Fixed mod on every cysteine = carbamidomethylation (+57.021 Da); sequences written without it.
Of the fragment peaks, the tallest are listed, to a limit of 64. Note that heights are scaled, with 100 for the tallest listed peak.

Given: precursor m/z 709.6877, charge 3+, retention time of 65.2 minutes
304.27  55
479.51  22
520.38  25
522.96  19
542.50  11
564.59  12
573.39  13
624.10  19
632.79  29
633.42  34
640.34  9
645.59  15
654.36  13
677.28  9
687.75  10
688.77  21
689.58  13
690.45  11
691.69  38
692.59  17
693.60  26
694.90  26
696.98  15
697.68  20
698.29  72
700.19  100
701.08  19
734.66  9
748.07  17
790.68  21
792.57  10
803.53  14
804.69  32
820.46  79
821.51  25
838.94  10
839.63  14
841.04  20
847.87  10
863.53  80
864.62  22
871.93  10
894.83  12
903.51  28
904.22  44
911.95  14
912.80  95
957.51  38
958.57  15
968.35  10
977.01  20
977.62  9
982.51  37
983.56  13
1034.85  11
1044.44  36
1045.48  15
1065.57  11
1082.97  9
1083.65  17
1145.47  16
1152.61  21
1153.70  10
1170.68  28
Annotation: none
Shortlist: none found
Neutral mass: 2126.041 Da

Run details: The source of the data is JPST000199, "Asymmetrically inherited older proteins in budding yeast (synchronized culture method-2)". Sample from Saccharomyces cerevisiae. The study seeks yeast proteins whose older copies are preferentially retained by mother cells at division, which may contribute to replicative aging. Virgin G1 cells were grown through one synchronized cycle while newly synthesized proteins were labelled with stable-isotope amino acids; mother and daughter cells were then separated and their proteomes analysed in three datasets, each fractionated. The sample: run type: fraction series; material: daughter cells; time: one synchronized cell cycle from virgin G1 cells; fraction: 5. Peptides were produced with trypsin as the protease. The experiment used LTQ Orbitrap as its mass spectrometer. Fragment tolerance: 0.5 m/z.